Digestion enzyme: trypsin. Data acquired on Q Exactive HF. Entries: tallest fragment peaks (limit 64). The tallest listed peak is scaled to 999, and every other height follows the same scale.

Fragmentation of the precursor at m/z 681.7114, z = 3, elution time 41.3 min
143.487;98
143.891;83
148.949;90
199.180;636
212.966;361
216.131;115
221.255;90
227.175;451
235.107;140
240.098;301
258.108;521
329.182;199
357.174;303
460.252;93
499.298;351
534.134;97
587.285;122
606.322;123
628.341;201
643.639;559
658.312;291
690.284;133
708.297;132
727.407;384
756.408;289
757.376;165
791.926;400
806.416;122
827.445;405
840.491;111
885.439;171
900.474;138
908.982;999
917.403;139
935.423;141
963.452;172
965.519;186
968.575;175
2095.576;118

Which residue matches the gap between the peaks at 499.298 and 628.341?
gap=129.043; residue=glutamate (E); residue mass=129.043

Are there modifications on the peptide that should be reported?
The answer is no.

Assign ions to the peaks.
ion	m/z
a_2+	199.180
b_2+	227.175
internal-YA	235.107
internal-AAD	258.108
y_5+	499.298
y_17+++	606.322
y_6+	628.341
y_7+	727.407
y_14++	756.408
y_15++	791.926
y_16++	827.445
y_8+	840.491
y_17-NH3++	900.474
y_17++	908.982
y_18++	965.519
y_9+	968.575

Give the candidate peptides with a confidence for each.
IIYAAADNKDKIVEGGPLR (confidence 0.99)